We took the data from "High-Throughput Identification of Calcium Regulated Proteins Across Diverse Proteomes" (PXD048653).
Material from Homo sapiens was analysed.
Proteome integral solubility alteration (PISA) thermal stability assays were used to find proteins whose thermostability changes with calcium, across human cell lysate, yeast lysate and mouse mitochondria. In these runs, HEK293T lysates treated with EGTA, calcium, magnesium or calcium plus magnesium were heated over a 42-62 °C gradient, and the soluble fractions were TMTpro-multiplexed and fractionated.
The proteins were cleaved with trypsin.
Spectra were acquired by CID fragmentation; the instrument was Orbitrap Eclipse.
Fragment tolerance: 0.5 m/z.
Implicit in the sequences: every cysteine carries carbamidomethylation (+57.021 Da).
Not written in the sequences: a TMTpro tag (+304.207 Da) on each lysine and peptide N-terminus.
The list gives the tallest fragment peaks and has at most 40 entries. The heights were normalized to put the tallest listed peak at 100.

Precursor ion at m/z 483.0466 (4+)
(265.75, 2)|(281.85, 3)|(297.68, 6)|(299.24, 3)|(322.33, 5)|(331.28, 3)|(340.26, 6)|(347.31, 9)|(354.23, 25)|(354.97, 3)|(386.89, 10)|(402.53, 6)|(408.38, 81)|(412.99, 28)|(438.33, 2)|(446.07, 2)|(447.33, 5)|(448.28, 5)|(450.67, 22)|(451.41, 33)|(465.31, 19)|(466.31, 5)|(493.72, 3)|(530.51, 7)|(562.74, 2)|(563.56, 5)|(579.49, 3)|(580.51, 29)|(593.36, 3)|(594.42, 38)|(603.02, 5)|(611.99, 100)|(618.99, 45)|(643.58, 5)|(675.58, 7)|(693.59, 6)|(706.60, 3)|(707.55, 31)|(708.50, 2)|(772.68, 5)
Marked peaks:
  451.41 y_1 +K
  580.51 y_2 +E
  693.59 y_3 +L
  347.31 y_3 2+
  611.99 y_5 2+ +PK
  408.38 y_5 3+
  465.31 b_1 +C
  594.42 b_2 +E
  707.55 b_3 +L
  354.23 b_3 2+
  618.99 b_5 2+ +PK
  466.31 b_1 isotope
  708.50 b_3 isotope
Sequence: CELPKLEK [99%]
Modifications: only the fixed ones | Chemical formula: C68[13C]21H152N14[15N]6O23S | Monoisotopic mass: 1928.1587 Da | Mass error: -0.7 ppm | Matched intensity: 73% | Cleavages seen: 6 of 7 | Order taken from the database: P4-K5